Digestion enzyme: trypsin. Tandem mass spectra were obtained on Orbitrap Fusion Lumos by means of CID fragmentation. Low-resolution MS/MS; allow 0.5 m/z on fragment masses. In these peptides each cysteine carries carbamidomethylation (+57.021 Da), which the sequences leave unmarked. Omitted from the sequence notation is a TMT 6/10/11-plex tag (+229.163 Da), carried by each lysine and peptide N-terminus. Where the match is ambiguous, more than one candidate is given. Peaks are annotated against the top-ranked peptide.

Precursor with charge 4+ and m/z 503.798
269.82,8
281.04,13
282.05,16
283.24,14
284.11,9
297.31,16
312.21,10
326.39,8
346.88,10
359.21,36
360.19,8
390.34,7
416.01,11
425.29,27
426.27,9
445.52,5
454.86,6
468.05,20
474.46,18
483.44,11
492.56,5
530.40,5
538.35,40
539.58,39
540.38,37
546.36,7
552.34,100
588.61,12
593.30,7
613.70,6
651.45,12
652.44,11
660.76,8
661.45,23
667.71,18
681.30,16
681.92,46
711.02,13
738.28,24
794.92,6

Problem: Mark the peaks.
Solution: 312.21 y2; 425.29 y3; 538.35 y4; 269.82 y4^2; 651.45 y5; 326.39 y5^2; 468.05 y7^2; 660.76 y11^2; 552.34 y14^3; 359.21 b1; 593.30 b3; 297.31 b3^2; 346.88 b4^2; 390.34 b5^2; 483.44 b7^2; 588.61 b9^2; 681.30 b10^2; 738.28 b11^2; 794.92 b12^2; 360.19 b1 iso1; 426.27 y3 iso1

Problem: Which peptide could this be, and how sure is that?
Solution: EPHVSSVLPWIILHR
Confidence in the match: very strong

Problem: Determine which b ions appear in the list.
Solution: b1, b3, b4, b5, b7, b9, b10, b11 and b12.

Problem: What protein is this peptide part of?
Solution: Calcineurin-binding protein cabin-1 (CABIN1, Q9Y6J0), residues 839 to 853.